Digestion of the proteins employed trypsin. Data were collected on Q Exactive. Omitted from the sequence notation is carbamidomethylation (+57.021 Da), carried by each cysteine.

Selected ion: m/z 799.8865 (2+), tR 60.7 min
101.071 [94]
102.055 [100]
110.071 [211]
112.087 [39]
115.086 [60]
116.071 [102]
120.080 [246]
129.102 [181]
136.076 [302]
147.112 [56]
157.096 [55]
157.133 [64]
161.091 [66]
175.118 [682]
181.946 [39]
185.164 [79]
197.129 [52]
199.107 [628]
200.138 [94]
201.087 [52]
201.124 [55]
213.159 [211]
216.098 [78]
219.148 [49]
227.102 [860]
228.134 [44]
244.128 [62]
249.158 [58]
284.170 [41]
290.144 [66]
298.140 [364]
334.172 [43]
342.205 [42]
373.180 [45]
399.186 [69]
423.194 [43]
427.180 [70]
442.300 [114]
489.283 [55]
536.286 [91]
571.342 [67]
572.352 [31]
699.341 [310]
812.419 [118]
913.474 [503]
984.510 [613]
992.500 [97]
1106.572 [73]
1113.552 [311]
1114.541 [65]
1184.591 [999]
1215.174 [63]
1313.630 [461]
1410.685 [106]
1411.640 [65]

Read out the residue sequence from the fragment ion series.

Given a precursor m/z of 799.8865 and a charge of 2+, the neutral mass equals 1597.758 Da.

The y series is read from the C-terminus and starts from water plus a proton (19.018):
y1 175.118: +156.100 = R
y2 290.144: +115.026 = D
y4 536.286: +246.142 = a mass that would fit F + V
y5 699.341: +163.055 = Y
y6 812.419: +113.078 = L/I
y7 913.474: +101.055 = T
y8 984.510: +71.036 = A
y9 1113.552: +129.042 = E
y10 1184.591: +71.039 = A
y11 1313.630: +129.039 = E
y12 1410.685: +97.055 = P
From the last y ion up to MH+: 188.08 = a mass that would fit G + M, or S + T

From these steps alone: [gap 188.08]PEAEATLY[gap 246.142]DR. Each L may be isoleucine.

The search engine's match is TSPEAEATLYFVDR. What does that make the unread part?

188.08 Da is TS, whose residues add up to 188.080.
246.142 Da is FV, whose residues add up to 246.137.
Calculated mass 1597.762 Da; observed 1597.758 Da.

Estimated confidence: 0.99
Marked peaks: 102.055: imm. E; 112.087: imm. R-NH3; 120.080: imm. F; 136.076: imm. Y; 161.091: a2+; 175.118: y1+; 199.107: internal-PE-CO; 201.087: internal-EA; 227.102: internal-PE; 290.144: y2+; 298.140: internal-PEA; 427.180: internal-PEAE; 536.286: y4+; 699.341: y5+; 812.419: y6+; 913.474: y7+; 984.510: y8+; 1113.552: y9+; 1184.591: y10+; 1313.630: y11+; 1410.685: y12+